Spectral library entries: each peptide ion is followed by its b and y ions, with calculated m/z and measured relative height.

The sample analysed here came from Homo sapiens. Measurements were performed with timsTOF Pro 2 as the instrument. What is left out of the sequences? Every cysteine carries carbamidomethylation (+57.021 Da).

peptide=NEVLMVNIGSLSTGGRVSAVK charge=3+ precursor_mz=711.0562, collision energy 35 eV
244.093 [68][b2]  343.161 [62][b3]  456.245 [24][b4]
609.844 [64][y13 2+]  659.420 [26][y6]  666.386 [32][y14 2+]
686.354 [46][b6]  716.441 [40][y7]  723.407 [85][y15 2+]
772.941 [100][y16 2+]  773.463 [34][y8]  838.462 [23][y17 2+]
874.510 [35][y9]  895.004 [43][y18 2+]  907.975 [61][b18 2+]
943.494 [22][b19 2+]  944.538 [45][y19 2+]  961.543 [36][y10]
1009.059 [34][y20 2+]  1074.627 [68][y11]  1161.659 [29][y12]
1218.680 [23][y13]  1331.764 [5][y14]  1445.807 [15][y15]

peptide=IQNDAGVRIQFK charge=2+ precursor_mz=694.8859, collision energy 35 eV
242.150 [100][b2]  294.181 [40][y2]  356.193 [61][b3]
422.240 [48][y3]  471.220 [99][b4]  691.425 [57][y5]
790.493 [45][y6]  847.515 [14][y7]  854.448 [79][b8]
918.552 [60][y8]  967.532 [16][b9]  1033.579 [23][y9]
1095.591 [29][b10]  1147.622 [57][y10]  1275.680 [46][y11]

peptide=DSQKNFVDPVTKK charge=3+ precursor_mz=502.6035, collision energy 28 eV
275.208 [25][y2]  286.692 [35][y5 2+]  376.255 [10][y3]
410.203 [21][b7 2+]  467.717 [37][b8 2+]  475.324 [45][y4]
572.377 [100][y5]  573.263 [69][b5]  680.349 [25][b12 2+]
720.331 [27][b6]  934.427 [22][b8]  1031.479 [14][b9]
1130.548 [13][b10]